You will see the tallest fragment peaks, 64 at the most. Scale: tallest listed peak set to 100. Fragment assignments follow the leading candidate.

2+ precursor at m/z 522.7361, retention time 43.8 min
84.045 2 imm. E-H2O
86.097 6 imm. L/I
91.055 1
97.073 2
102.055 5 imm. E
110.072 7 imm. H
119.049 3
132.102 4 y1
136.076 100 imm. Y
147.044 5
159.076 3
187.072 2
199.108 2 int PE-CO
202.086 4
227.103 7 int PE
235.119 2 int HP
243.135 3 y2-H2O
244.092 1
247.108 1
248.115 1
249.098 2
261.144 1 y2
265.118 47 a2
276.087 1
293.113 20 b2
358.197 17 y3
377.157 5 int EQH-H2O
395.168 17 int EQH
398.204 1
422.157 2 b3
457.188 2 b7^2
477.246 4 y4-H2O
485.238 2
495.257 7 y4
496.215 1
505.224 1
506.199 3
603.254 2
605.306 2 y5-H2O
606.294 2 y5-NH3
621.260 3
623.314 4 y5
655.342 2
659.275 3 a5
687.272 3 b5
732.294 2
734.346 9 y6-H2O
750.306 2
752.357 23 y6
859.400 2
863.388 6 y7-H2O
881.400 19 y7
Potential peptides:
1. YEEQHPEL	firm
Calculated monoisotopic mass: 1043.4560 Da
Share of listed intensity explained: 87%
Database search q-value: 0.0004
Measured neutral mass: 1043.458 Da
Order not fixed by the main ion series: none

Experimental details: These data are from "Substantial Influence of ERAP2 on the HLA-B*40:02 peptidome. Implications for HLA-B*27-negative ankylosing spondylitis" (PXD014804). Organism: Homo sapiens. The sample: strain: HMy2.C1R transfected with HLA-B*40:02; material: B lymphoblastoid cells; extract: HLA class I-bound peptides (W6/32 immunoaffinity, acid elution). The workflow contained no protease digestion step. Note that the data were acquired on Q Exactive with HCD fragmentation.